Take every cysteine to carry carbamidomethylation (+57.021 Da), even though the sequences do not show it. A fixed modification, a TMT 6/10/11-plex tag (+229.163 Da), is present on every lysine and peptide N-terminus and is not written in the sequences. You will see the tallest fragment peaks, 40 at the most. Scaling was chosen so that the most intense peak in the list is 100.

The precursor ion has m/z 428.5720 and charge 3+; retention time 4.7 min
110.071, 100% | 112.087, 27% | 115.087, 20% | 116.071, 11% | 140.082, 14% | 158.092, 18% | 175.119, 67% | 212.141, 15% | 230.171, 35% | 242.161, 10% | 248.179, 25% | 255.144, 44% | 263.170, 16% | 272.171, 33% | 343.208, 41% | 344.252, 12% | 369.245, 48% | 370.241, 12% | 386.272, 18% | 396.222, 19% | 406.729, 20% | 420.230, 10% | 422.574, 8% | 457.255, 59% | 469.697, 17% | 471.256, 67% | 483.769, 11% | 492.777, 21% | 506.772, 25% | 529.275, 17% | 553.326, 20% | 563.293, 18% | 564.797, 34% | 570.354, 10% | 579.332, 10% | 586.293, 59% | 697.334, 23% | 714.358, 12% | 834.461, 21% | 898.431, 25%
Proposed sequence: RPSQGGEAPR
Match confidence: secure, 99%
Modified residues: only the fixed ones
Calculated monoisotopic mass: 1282.6945 Da
Explained intensity: 54%
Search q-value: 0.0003
Species: Homo sapiens
Neutral mass: 1282.694 Da
Residues the ladder does not order: none
Labelled peaks:
y1: 175.119
y2: 272.171
y3: 343.208
y5: 529.275
y6: 586.293
y7: 714.358
y9: 898.431
b1: 386.272
b2++: 242.161
b3: 570.354
b6++: 406.729
b7++: 471.256
b8++: 506.772
y1-NH3: 158.092
y2-NH3: 255.144
y7-NH3: 697.334
b3-NH3: 553.326
prec-H2O+++: 422.574
R-NH3 immonium: 112.087
cleaved tag: 230.171

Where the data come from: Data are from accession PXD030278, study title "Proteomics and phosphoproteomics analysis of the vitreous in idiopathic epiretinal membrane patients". This sample is of Homo sapiens origin. Sample details: material: vitreous humor. Enzymatic digestion was performed using trypsin. MS2 spectra: HCD, acquired on Orbitrap Exploris 480.